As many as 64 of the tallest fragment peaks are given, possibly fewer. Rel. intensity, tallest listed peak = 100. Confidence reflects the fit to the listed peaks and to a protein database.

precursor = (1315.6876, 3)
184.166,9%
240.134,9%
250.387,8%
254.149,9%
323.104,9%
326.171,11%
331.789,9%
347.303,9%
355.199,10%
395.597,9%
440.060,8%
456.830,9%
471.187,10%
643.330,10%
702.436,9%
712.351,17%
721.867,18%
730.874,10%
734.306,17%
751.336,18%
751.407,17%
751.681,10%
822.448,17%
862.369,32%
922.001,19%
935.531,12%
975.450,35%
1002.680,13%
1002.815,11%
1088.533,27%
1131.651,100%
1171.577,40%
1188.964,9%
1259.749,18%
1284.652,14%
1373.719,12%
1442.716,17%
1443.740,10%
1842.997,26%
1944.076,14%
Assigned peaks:
- 326.171: PLD internal
- 355.199: EKP internal
- 643.330: b12-NH3^2
- 712.351: PLDEEK internal
- 721.867: b14-H2O^2
- 730.874: b14^2
- 734.306: b7
- 751.407: y6
- 822.448: y7
- 862.369: b8
- 922.001: y16^2
- 935.531: y8
- 975.450: b9
- 1088.533: b10
- 1131.651: y10
- 1171.577: b11-H2O
- 1259.749: y11
- 1284.652: b12-H2O
- 1373.719: b13
- 1442.716: b14-H2O
- 1842.997: y16
Proposed sequence: (pyro)-QAGLDEHQLLTLASIVEAETPLDEEKPVIASVYLNR [good]
Mods: cyclisation to pyroglutamate on the N-terminus | Elemental formula: C175H282N44O59 | Calculated monoisotopic mass: 3944.0419 Da | Mass error: -0.2 ppm | Protein: Endolytic murein transglycosylase (mltG, Q8KAE0) | Position in protein: 203-238 | Taxon: Chlorobaculum tepidum | Precursor neutral mass: 3944.041 Da | Stretches of unproven order: Q1-H7, T11-A13, I15-T20, P21-E25, P27-V28, S31-R36

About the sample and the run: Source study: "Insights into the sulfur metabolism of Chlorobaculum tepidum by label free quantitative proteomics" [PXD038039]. Material from Chlorobaculum tepidum TLS was analysed. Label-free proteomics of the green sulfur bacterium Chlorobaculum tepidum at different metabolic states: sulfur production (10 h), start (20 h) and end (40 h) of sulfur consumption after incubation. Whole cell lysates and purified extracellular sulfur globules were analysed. Recorded for this sample: material: whole cell lysate; time: 40 hours post incubation. The protease here was trypsin. Fragment ions were generated by HCD.